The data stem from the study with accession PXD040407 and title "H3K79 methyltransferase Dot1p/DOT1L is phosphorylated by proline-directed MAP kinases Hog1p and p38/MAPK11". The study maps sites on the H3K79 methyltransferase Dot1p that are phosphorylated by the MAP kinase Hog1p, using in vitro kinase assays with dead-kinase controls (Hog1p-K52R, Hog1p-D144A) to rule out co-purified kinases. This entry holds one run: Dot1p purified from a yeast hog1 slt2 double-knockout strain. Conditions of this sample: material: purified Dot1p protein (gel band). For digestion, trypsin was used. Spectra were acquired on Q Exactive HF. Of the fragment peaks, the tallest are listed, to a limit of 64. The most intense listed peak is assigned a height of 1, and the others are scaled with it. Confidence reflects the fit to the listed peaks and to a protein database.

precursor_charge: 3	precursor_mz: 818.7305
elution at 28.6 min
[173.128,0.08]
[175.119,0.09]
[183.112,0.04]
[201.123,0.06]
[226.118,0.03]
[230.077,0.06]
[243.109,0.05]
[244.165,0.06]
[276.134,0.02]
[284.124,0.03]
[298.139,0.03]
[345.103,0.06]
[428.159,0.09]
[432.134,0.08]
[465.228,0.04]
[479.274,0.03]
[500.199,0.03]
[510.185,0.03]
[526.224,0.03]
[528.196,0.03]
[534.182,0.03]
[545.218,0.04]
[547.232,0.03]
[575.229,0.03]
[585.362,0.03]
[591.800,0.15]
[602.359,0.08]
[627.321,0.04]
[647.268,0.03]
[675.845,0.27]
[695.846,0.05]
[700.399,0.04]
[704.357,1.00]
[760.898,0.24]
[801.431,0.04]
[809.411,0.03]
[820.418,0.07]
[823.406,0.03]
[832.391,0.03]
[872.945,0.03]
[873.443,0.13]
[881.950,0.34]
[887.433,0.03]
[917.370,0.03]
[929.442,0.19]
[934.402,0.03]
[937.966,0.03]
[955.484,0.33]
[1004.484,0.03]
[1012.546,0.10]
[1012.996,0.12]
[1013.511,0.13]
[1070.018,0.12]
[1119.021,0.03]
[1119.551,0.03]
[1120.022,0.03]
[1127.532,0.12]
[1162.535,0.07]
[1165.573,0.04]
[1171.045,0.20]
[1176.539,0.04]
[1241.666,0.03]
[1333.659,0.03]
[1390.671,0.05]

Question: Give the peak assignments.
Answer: 173.128 a2, 175.119 y1, 183.112 b2-18, 201.123 b2, 226.118 int. GPA, 230.077 int. DN, 243.109 int. QN, 276.134 int. FQ, 298.139 b3-18, 345.103 int. DND, 432.134 int. SDND, 465.228 y9^2+, 528.196 b5-17, 545.218 b5, 591.800 y11^2+, 627.321 y12^2+, 675.845 y13^2+, 695.846 y14-17^2+, 704.357 y14^2+, 760.898 y15^2+, 809.411 y16-17^2+, 832.391 y8, 872.945 y17-18^2+, 873.443 y17-17^2+, 881.950 y17^2+, 917.370 b8-17, 929.442 y9, 955.484 y18^2+, 1004.484 b19^2+, 1012.996 y19^2+, 1070.018 y20^2+, 1119.021 y21-17^2+, 1127.532 y21^2+, 1162.535 y22-17^2+, 1165.573 y11-17, 1171.045 y22^2+, 1333.659 y13-17, 1390.671 y14-17

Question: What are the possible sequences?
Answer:
#1 ISDNDFQNIGPAPRPPSSNSQGR (high)

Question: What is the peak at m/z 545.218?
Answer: m/z 545.218 is labelled b5, which refers to the first 5 residues (ISDND), charge 1+.